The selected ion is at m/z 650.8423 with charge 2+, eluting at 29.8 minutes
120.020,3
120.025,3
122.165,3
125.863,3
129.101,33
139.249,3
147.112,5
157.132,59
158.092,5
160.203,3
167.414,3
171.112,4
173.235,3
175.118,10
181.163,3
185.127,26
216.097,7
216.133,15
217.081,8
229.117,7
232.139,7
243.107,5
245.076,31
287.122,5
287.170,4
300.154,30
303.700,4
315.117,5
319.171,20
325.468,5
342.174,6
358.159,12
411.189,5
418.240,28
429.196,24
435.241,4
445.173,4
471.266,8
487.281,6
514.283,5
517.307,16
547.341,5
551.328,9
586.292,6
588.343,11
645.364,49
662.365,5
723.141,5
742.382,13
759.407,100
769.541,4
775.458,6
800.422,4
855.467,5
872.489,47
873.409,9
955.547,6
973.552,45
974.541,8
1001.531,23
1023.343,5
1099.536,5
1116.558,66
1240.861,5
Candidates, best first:
1) AIDELNGAVVSGR (prob. 99%)
Mods: none
Chemical formula: C54H93N17O20
Monoisotopic mass: 1299.6783 Da
Precursor mass error: -6.3 ppm
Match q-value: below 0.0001
Measured neutral mass: 1299.670 Da
Residues whose order the peaks leave open: A1-I2
What each peak is:
a_2 157.132
y_1-NH3 158.092
int(AV) 171.112
y_1 175.118
b_2 185.127
int(DE-CO) 217.081
int(ID) 229.117
y_2 232.139
int(NGA) 243.107
int(DE) 245.076
b_3 300.154
y_3 319.171
int(NGAV) 342.174
int(IDE) 358.159
b_4-H2O 411.189
y_4 418.240
b_4 429.196
y_5 517.307
y_6 588.343
y_7 645.364
y_8-NH3 742.382
y_8 759.407
y_9-NH3 855.467
y_9 872.489
y_10 1001.531
y_11-NH3 1099.536
y_11 1116.558

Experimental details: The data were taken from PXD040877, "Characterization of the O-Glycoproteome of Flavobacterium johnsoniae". Sample origin: Flavobacterium johnsoniae UW101. Conditions of this sample: strain: UW101; material: soluble fraction; extract: SDS-PAGE gel bands, trypsin digest. Proteins were cut into peptides with trypsin. Instrument of acquisition: Orbitrap Fusion Lumos.